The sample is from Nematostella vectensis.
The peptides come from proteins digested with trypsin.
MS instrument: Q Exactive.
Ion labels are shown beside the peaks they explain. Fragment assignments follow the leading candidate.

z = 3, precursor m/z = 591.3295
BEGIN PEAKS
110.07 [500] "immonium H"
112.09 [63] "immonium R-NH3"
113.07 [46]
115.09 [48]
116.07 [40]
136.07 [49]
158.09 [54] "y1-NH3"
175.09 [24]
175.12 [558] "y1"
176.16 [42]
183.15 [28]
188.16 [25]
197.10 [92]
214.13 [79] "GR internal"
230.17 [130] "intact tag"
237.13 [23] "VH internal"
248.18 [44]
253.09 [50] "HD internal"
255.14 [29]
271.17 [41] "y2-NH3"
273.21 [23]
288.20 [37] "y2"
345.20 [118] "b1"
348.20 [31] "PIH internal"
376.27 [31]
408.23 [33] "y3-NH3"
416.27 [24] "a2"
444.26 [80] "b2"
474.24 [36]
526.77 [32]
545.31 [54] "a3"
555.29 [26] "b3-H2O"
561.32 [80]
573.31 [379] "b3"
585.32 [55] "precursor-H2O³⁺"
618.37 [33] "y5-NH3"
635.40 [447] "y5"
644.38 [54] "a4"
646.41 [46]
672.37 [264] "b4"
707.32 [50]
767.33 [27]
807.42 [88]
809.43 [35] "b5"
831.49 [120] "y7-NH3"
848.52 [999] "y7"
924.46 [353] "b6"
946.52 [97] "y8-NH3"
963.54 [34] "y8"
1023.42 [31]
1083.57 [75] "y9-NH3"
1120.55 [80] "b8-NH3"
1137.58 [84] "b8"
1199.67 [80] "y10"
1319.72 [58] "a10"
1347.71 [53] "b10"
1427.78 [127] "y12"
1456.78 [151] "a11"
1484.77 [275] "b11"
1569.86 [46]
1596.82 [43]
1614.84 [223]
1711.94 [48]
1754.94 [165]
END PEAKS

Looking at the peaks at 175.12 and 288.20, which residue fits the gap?
Gap 113.08: leucine or isoleucine (L/I), residue mass 113.08.

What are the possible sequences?
[+229.1629]-DVEVHDGRPIHIR
Reliability: high, 99%

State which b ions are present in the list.
b1, b2, b3, b4, b5, b6, b8, b10 and b11.

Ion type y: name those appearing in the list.
y1, y2, y5, y7, y8, y10 and y12.

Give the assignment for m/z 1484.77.
That's b11 at m/z 1484.77, in other words the first 11 residues (DVEVHDGRPIH), charge 1+.

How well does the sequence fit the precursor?
theoretical_mz=591.3303; error=-1.4 ppm.